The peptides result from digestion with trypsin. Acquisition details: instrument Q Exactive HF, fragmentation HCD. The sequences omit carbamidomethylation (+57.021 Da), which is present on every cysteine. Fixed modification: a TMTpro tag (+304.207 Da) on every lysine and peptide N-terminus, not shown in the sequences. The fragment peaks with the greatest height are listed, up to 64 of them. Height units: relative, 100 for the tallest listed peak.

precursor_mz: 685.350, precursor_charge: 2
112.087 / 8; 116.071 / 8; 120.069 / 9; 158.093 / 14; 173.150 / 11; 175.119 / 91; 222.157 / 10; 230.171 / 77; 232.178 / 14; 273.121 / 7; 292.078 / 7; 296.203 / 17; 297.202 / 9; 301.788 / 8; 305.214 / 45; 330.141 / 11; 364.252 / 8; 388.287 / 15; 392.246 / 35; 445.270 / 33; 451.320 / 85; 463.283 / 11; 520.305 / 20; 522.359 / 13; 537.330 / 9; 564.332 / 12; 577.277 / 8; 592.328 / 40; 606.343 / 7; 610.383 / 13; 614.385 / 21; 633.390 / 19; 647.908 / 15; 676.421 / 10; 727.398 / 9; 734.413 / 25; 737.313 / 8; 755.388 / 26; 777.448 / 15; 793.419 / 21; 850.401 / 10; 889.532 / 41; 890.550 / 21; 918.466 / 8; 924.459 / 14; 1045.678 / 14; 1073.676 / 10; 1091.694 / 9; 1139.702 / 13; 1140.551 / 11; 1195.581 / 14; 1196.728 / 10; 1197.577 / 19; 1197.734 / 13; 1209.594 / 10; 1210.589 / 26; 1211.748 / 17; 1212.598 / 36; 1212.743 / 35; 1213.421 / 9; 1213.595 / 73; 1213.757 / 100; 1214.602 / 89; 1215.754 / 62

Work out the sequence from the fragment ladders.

The neutral mass calculated from the precursor m/z 685.350 and charge 2+ is 1368.685 Da.

The y series is read from the C-terminus and starts from water plus a proton (19.018):
y1 175.119: +156.101 = R
y ion 577.277: +402.158 = residues left unassigned
y ion 737.313: +160.036 = C(+57.02)
y ion 850.401: +113.088 = L/I
MH+ exceeds the last y ion by 519.29, corresponding to maybe N + T, or Q + S, after taking off the terminal +304.21; order not shown

The b ladder begins at 1.007 (a proton) and is read from the N-terminus:
b1 392.246: +391.239 = S with the terminal +304.21
b2 520.305: +128.059 = Q
b3 633.390: +113.085 = L/I
b4 793.419: +160.029 = C(+57.02)
b5 924.459: +131.040 = M
b ion 1195.581: +271.122 = maybe D + R; order not shown
Difference between MH+ less water and the last b ion: 156.10 = R

Result: SQLCM[271.122]R, incomplete where a mass is shown. Mass does not tell L from I, so L stands for either.

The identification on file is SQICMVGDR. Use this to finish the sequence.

- VGD: calculated 271.117, observed 271.122
Peptide mass: 1368.681 Da (calculated).

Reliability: almost certain, 99%
Labelled peaks: 112.087 R-NH3 immonium, 158.093 y1-NH3, 175.119 y1, 273.121 y2-NH3, 305.214 tag ion, 330.141 y3-NH3, 364.252 a1, 392.246 b1, 520.305 b2, 577.277 y5, 633.390 b3, 737.313 y6, 793.419 b4, 850.401 y7, 924.459 b5, 1195.581 b8